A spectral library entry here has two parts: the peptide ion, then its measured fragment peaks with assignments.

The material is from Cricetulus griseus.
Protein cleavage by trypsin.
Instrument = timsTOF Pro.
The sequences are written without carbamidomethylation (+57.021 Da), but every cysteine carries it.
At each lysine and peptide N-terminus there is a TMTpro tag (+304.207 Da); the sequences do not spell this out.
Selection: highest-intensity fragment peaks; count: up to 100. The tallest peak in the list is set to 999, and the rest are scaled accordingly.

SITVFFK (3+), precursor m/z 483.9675
103.055:114
120.082:999 "Imm-F"
136.068:16
152.108:13
158.089:12
173.138:16
177.103:12
207.102:12
230.166:11
251.206:411
255.115:18
255.250:544
257.256:638
259.264:622
263.156:18
263.278:571
265.282:623
309.225:19
317.182:19
349.369:11
351.308:29
357.336:15
364.251:35 "a1"
374.233:12
381.255:15
390.303:12
391.253:17
392.245:133 "b1"
418.302:23
451.319:84 "y1"
477.333:42 "a2"
487.320:22 "b2-H2O"
489.339:10
505.329:121 "b2"
516.294:17
562.346:40
563.364:15
566.351:10
578.380:24 "a3"
588.366:97 "b3-H2O"
589.391:15
590.387:32
598.388:75 "y2"
606.377:147 "b3"
609.357:25
677.453:19 "a4"
705.449:13 "b4"
725.496:12
728.456:10
745.460:26 "y3"
Reliability: very high, 99%

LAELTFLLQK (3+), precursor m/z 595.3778
102.057:29
110.072:22
120.082:933 "Imm-F"
136.093:21
147.101:22
152.110:36
160.074:20
167.088:16
170.080:16
172.136:15
173.142:91
178.168:14
183.151:25
205.104:78
215.142:13
218.113:13
221.130:74
225.132:16
231.116:16
233.169:23
253.246:611
255.250:717
257.258:999
259.264:775
261.271:699
265.286:815
267.292:835
283.136:29
304.229:16
309.156:18
315.185:70
317.178:37
322.213:13
337.228:33
341.172:27
390.307:12 "a1"
393.256:12
393.757:18
395.264:12
404.270:11
418.300:120 "b1"
451.320:202 "y1"
459.338:21
461.347:11 "a2"
489.336:297 "b2"
517.371:20
519.355:28
562.353:85 "y2-NH3"
579.378:220 "y2"
590.383:65 "a3"
603.467:10
609.428:26
610.392:10
616.370:28
617.342:11
618.376:618 "b3"
630.452:31
635.405:11
645.407:10
646.417:18
651.340:12
664.397:13
675.432:15 "y3-NH3"
686.462:22
691.454:14
692.461:190 "y3"
703.466:82 "a4"
713.449:10 "b4-H2O"
731.461:329 "b4"
744.543:15
775.450:18
788.505:46
804.514:33 "a5"
805.550:103 "y4"
813.491:25
814.500:385 "b5-H2O"
832.512:432 "b5"
888.528:11
951.586:52 "a6"
961.568:75 "b6-H2O"
979.574:80 "b6"
1121.726:19
Reliability: very high, 99%